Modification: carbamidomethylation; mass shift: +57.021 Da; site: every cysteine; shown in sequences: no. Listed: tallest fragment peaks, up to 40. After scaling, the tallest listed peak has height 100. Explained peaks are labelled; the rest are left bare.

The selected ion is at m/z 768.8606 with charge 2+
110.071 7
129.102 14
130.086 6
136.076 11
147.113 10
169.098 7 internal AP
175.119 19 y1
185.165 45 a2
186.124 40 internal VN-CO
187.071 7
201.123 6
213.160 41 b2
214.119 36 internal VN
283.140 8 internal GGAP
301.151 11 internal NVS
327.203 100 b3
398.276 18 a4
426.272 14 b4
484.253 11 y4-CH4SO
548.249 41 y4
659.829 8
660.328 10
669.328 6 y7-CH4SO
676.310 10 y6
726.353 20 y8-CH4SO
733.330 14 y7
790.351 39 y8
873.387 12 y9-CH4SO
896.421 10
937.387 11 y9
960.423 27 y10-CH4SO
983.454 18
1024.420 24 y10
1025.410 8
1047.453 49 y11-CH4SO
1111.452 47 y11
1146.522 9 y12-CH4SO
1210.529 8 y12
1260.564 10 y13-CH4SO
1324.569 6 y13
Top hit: LVNVSSM[Oxidation]GGGAPM[Oxidation]ER 99%
Chemical formula: C61H105N19O23S2
Theoretical neutral mass: 1535.7072 Da
Mass error: -0.4 ppm
Matched intensity: 86%
Bonds covered: 10 of 14
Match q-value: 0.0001
Protein: 17-beta-hydroxysteroid dehydrogenase type 2 (HSD17B2, P37059)
Position in protein: 214-228
Protein's organism: Homo sapiens
Order not fixed by the main ion series: L1-V2, G10-A11, P12-E14

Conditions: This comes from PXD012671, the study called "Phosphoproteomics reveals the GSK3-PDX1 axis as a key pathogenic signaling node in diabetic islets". The study covers Homo sapiens and Mus musculus. The peptides result from digestion with trypsin. Spectra from Q Exactive, fragmentation method HCD.